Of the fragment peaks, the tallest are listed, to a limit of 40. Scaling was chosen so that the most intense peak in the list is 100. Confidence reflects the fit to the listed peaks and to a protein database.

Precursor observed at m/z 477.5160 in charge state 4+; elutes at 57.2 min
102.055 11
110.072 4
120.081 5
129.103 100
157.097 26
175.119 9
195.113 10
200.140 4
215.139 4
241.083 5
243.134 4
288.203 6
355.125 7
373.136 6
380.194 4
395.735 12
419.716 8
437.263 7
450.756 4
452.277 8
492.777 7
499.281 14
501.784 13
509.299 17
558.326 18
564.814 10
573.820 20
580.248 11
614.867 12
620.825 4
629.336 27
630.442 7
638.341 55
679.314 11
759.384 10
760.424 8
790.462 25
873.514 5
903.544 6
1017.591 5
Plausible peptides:
1) HQQEGVILELSKEQIR (99%)
Matched intensity: 23%
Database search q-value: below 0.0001
Order taken from the database: H1-G5, S11-Q14
Explained peaks: 558.33 (y(9)++), 501.78 (y(8)++), 614.87 (y(10)++), 679.31 (b(6)), 102.06 (E immonium), 580.25 (b(5)), 175.12 (y(1)), 760.42 (y(6)), 437.26 (y(7)++), 492.78 (y(8)-H2O++), 288.20 (y(2)), 873.51 (y(7)), 110.07 (H immonium)

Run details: The proteins were cleaved with trypsin. Which instrument and fragmentation? Orbitrap Exploris 480 and HCD.